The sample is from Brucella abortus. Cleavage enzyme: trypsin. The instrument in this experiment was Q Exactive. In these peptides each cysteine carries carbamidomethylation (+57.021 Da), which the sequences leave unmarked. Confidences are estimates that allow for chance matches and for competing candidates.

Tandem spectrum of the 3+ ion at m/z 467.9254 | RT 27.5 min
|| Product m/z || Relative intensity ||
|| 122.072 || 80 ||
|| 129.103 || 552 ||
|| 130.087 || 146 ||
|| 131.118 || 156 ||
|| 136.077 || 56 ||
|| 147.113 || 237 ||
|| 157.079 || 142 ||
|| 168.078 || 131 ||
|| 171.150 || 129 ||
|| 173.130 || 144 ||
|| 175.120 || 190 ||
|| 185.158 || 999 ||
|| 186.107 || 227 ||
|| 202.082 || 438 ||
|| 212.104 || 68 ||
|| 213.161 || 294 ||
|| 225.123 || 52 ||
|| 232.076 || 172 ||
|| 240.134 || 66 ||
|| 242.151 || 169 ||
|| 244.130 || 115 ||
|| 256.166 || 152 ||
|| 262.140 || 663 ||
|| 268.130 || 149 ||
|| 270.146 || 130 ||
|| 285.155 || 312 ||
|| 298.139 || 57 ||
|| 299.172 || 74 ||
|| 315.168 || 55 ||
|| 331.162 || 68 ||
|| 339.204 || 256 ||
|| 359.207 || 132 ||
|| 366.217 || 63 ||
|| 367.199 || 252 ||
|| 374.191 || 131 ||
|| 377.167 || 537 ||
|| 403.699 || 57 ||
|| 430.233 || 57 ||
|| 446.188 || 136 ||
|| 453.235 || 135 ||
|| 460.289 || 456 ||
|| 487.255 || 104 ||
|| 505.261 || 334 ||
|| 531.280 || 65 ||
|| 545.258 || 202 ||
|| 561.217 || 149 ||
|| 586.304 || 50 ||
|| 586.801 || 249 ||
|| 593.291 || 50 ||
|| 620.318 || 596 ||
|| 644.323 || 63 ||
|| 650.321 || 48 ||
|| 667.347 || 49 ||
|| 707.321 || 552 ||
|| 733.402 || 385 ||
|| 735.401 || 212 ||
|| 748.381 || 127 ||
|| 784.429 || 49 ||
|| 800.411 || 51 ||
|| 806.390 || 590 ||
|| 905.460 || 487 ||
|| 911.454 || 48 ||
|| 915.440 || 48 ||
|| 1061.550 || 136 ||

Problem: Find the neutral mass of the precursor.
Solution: 1400.754 Da; that is (m/z − 1.00728) times 3.

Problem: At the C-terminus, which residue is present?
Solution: It is lysine (K).

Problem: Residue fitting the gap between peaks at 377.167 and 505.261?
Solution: Taking the difference yields 128.094, in agreement with lysine (K), residue mass 128.095.

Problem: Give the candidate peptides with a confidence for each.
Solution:
1. VLQGVVVSDKN(deam)DK: 99%

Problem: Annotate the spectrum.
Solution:
- 129.103: y1-H2O
- 130.087: y1-NH3
- 147.113: y1
- 213.161: b2
- 244.130: y2-H2O
- 256.166: int GVV
- 262.140: y2
- 285.155: int QGV
- 299.172: int LQG
- 331.162: int SDK
- 377.167: y3
- 403.699: y7 2+
- 430.233: int VSDK
- 446.188: int SDKN(deam)
- 453.235: y8 2+
- 487.255: y4-H2O
- 505.261: y4
- 531.280: y10 2+
- 586.304: y11-H2O 2+
- 586.801: y11-NH3 2+
- 707.321: y6
- 806.390: y7
- 905.460: y8
- 1061.550: y10

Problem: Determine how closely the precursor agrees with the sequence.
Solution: +2.3 ppm, based on a calculated m/z of 467.9243.

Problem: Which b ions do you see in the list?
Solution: b2.

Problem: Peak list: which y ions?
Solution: y1, y2, y3, y4, y6, y7, y8 and y10.